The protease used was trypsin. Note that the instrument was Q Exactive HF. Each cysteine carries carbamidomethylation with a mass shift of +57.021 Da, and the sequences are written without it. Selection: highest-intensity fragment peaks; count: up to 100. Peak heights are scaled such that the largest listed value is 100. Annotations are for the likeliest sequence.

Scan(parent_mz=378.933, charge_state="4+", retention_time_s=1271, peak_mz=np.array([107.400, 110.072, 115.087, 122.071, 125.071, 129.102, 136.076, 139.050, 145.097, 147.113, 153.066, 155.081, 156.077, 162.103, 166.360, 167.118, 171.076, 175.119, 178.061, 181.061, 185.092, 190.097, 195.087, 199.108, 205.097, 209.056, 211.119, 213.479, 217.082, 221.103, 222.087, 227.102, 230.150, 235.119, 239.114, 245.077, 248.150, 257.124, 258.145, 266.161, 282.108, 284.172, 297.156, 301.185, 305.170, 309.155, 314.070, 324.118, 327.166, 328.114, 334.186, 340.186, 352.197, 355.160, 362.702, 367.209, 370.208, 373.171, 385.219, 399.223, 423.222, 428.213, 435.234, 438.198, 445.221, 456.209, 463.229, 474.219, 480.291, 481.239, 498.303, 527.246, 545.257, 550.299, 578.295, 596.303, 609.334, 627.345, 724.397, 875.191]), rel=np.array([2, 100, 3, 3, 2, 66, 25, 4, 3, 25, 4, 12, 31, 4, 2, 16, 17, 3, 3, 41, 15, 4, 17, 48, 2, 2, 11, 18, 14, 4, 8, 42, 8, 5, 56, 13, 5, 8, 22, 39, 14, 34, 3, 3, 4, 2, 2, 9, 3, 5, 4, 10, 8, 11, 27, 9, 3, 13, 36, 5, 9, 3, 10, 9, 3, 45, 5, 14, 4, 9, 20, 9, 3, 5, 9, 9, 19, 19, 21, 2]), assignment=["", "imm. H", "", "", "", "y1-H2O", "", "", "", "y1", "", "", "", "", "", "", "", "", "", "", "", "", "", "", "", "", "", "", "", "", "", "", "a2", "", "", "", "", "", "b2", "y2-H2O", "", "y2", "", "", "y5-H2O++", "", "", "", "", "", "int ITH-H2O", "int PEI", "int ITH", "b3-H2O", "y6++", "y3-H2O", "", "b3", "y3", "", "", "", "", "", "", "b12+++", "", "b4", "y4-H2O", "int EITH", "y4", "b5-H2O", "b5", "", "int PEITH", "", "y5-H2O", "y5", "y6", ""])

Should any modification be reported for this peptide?
The answer is no.

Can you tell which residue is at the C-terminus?
K (lysine).

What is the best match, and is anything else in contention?
KEDTAEDPEITHK
Probability: 0.99